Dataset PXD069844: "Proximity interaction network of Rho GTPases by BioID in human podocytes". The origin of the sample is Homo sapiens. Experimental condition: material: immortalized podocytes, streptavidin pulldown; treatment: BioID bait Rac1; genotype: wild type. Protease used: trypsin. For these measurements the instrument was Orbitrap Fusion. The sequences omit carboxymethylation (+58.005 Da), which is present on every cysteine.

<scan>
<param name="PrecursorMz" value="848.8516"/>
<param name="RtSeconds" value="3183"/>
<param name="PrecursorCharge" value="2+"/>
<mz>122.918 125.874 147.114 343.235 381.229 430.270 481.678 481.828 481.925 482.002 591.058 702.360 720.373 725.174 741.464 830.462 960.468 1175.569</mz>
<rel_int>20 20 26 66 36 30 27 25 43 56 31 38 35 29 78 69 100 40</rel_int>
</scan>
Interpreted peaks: 147.114 y1; 343.235 y3; 430.270 y4; 960.468 y9; 1175.569 y11
Match: SCGTDSQSENEASPVK 0.90
PTMs: only the fixed ones; Calculated monoisotopic mass: 1695.6894 Da; Intensity explained: 34%; Cleavages seen: 5 of 15; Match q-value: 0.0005; From protein: AN1-type zinc finger protein 3 (ZFAND3, Q9H8U3); Location: 117-132; Taxon: Homo sapiens; Observed mass: 1695.689 Da; Residues the ladder does not order: S1-D5, S6-Q7, S8-A12, P14-V15